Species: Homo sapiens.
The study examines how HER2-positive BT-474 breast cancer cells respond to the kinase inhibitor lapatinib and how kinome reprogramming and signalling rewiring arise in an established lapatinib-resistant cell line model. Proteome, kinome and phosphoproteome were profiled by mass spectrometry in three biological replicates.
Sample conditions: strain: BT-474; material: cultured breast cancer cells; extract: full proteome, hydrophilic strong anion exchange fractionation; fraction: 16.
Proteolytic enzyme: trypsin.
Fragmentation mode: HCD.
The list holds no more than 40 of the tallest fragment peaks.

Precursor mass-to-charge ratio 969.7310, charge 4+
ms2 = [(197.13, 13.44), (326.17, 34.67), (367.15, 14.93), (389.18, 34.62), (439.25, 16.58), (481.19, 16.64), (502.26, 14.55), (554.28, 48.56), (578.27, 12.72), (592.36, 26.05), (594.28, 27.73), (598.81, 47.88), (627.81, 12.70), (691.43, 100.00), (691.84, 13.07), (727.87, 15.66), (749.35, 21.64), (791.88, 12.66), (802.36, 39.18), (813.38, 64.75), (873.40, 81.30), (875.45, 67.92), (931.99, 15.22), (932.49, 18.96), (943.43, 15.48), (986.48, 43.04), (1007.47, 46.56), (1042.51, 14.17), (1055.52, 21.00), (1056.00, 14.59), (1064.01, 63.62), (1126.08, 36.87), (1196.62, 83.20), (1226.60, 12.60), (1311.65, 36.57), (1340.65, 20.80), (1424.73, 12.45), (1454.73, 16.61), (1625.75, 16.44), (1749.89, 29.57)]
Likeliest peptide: [Carbamyl]-WHNLPAHQGAVQDQPYQLPVEIDPLIASNTGMHR - secure
Chemical formula: C171H259N51O51S
Theoretical neutral mass: 3874.8962 Da
Precursor error: -0.3 ppm
Bond coverage: 17 of 33
Species: Homo sapiens
Measured neutral mass: 3874.895 Da
Peak labels: 197.13: PV internal; 326.17: PVE internal; 367.15: b2; 389.18: QPY internal; 439.25: LPVE internal; 481.19: b3; 502.26: PYQL internal; 554.28: PVEID internal; 578.27: b10++; 594.28: b4; 598.81: y11++; 627.81: b11++; 691.84: b12++; 749.35: b13++; 802.36: y7; 813.38: b14++; 873.40: y8; 875.45: y16++; 931.99: y17++; 932.49: y17++ isotope; 943.43: b16++; 986.48: y9; 1007.47: b17++; 1064.01: b18++; 1126.08: y20++; 1196.62: y11; 1311.65: y12; 1340.65: b23++; 1424.73: y13; 1625.75: b14; 1749.89: y16